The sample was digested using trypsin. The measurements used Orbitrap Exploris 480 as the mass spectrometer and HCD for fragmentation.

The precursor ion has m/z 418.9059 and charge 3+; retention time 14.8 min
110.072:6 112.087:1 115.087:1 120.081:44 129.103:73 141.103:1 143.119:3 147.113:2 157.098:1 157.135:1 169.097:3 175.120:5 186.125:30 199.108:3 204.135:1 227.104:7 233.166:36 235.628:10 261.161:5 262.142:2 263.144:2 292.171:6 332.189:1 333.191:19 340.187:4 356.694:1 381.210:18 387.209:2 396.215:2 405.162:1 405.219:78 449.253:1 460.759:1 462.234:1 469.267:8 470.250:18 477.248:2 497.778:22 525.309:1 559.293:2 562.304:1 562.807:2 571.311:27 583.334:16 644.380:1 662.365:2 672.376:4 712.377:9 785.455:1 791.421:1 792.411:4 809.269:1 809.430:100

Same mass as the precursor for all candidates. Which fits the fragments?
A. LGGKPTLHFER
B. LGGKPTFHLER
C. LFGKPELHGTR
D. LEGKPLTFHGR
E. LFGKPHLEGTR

(C)

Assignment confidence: almost certain, 99%
Peak annotations: 175.120 (y1); 333.191 (y3); 470.250 (y4); 235.628 (y4 2+); 583.334 (y5); 292.171 (y5 2+); 712.377 (y6); 356.694 (y6 2+); 809.430 (y7); 405.219 (y7 2+); 469.267 (y8 2+); 497.778 (y9 2+); 332.189 (y9 3+); 571.311 (y10 2+); 381.210 (y10 3+); 261.161 (b2); 672.376 (b6); 785.455 (b7); 791.421 (y7-H2O); 792.411 (y7-NH3); 396.215 (y7-H2O 2+); 562.304 (y10-H2O 2+); 233.166 (a2); 644.380 (a6); 186.125 (int(GK)); 199.108 (int(PE-CO)); 227.104 (int(PE)); 340.187 (int(PEL)); 477.248 (int(PELH)); 110.072 (imm H); 112.087 (imm R-NH3); 120.081 (imm F)